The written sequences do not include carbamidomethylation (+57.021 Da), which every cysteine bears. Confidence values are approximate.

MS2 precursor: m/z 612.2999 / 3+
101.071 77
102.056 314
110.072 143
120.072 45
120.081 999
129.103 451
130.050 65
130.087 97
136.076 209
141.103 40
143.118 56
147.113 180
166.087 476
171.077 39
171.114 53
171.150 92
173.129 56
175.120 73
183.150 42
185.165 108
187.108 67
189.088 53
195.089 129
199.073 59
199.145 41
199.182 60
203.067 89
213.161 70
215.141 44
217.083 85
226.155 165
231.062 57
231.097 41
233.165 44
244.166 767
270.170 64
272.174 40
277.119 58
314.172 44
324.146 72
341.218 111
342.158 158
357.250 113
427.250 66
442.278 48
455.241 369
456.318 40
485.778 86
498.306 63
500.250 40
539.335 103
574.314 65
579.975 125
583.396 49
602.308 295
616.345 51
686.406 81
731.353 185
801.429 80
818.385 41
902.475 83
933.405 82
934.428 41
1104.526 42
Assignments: 102.056 immonium E; 110.072 immonium H; 120.081 immonium F; 129.103 y1-H2O; 130.087 y1-NH3; 147.113 y1; 185.165 internal VI-CO; 189.088 internal ES-CO; 195.089 b2; 199.073 internal ES-H2O; 203.067 internal SD; 213.161 internal VI; 217.083 internal ES; 226.155 y2-H2O; 231.097 internal TE; 244.166 y2; 277.119 internal FE; 324.146 b3-H2O; 342.158 b3; 357.250 y3; 455.241 b4; 456.318 y4; 500.250 y9-H2O(2+); 574.314 a5; 602.308 b5; 686.406 y6; 731.353 b6; 801.429 y7; 818.385 b7; 902.475 y8; 933.405 b8
Leading candidate: HGFIFESDTDTEVIPK
Estimated probability: 0.99
Next best: none
Molecular formula: C83H123N19O28
Calculated mass: 1833.8785 Da
Precursor error: -0.3 ppm
Matched intensity: 68%
Bonds covered: 13 of 15

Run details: Biological source: Marchantia polymorpha. The study sets up miniTurbo-based proximity biotin labelling in the liverwort Marchantia polymorpha, using the plasma membrane SNARE proteins MpSYP12A and MpSYP13B as baits. Streptavidin pulldowns are compared with a Myc co-immunoprecipitation approach to identify candidate interactors of each SNARE. The peptides come from proteins digested with trypsin. These are HCD spectra acquired on Q Exactive.